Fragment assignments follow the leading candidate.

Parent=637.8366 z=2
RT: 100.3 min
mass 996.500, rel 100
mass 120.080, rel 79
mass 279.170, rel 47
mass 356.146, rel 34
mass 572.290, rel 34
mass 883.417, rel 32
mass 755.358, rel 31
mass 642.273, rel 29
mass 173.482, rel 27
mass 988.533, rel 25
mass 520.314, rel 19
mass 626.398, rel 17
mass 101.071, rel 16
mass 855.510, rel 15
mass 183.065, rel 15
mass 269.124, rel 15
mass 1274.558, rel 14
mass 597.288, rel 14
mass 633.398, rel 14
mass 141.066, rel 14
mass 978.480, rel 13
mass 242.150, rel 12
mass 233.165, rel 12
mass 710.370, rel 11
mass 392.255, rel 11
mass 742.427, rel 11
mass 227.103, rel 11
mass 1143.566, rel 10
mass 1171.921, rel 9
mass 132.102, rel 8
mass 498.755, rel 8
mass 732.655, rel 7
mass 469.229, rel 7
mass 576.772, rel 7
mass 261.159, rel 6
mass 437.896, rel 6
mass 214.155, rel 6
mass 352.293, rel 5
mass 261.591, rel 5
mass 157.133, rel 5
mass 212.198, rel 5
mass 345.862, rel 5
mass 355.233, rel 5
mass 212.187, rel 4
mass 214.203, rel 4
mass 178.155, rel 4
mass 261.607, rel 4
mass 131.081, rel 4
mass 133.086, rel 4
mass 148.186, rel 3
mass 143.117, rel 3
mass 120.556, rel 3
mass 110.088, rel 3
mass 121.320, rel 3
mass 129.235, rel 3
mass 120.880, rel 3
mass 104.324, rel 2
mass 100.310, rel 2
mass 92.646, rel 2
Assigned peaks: b9 at 996.500 | immonium F at 120.080 | y2 at 279.170 | internal-PEE at 356.146 | b8 at 883.417 | b7 at 755.358 | b6 at 642.273 | y8 at 988.533 | y4 at 520.314 | immonium Q at 101.071 | b3-H2O at 269.124 | internal-PEEIQ at 597.288 | y5 at 633.398 | b2-H2O at 141.066 | internal-IQ at 242.150 | internal-PEEIQI at 710.370 | y3 at 392.255 | internal-PE at 227.103 | b10 at 1143.566 | y1 at 132.102 | internal-PEEI at 469.229 | y2-H2O at 261.159 | internal-IQ-CO at 214.155 | internal-IQI at 355.233 | a2 at 131.081
ID: GTQPEEIQIFL
Estimated probability: 99%
Modifications: none
Calculated monoisotopic mass: 1273.6554 Da
Precursor error: +2.5 ppm
Explained intensity: 68%
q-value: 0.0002
Protein: Small subunit processome component 20 homolog (UTP20, O75691)
Residues: 1047-1057
Residues the ladder does not order: G1-Q3, P4-E6

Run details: The sample under study is from Homo sapiens. Sample conditions: run type: fraction series; strain: SK-N-MC expressing HLA-A*02:01; material: cells; health: Ewing sarcoma; treatment: untreated; extract: HLA class I peptides (bb7.2 immunoprecipitation); fraction: 4. Was there a digestion step? No, the peptides were measured without protease treatment. The spectra were recorded on Orbitrap Fusion.